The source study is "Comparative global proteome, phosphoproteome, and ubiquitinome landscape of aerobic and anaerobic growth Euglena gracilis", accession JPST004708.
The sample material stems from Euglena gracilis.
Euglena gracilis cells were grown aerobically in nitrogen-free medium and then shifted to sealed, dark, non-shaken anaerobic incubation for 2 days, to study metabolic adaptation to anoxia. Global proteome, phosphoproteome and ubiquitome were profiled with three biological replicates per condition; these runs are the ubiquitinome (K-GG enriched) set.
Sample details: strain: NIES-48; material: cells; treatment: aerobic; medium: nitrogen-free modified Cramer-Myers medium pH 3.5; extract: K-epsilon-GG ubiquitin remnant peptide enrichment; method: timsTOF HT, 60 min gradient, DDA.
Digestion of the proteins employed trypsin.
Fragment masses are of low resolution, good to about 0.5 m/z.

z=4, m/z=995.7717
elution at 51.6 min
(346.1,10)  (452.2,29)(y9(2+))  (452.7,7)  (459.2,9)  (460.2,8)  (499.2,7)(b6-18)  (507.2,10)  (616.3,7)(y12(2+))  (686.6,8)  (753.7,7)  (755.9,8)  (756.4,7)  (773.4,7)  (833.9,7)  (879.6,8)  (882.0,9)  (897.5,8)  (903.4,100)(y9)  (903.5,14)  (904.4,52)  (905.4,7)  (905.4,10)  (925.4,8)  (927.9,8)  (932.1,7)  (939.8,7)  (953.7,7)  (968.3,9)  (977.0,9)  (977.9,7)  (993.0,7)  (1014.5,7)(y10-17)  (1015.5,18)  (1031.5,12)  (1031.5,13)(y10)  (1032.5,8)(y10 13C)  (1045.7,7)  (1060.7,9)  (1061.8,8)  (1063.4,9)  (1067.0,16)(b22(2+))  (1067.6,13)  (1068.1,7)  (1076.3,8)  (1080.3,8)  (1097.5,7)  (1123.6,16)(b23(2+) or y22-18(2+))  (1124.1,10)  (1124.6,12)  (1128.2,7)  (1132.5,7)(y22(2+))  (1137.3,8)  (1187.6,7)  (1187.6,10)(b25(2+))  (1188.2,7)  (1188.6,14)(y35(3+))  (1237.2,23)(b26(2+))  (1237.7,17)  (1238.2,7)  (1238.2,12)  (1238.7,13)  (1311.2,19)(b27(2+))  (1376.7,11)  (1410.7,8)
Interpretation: STAASVGTIAFKVAKVNAETGEIAGVFESIQPSDTDLGAK, 90%
PTMs: none | Theoretical neutral mass: 3979.0426 Da | Mass error: +3.8 ppm | Explained intensity: 36% | Bond coverage: 9 of 39 | Order not shown by the fragments: S1-S5, V6-A18, E19-E22, I23-G25, S29-I30, P32-K40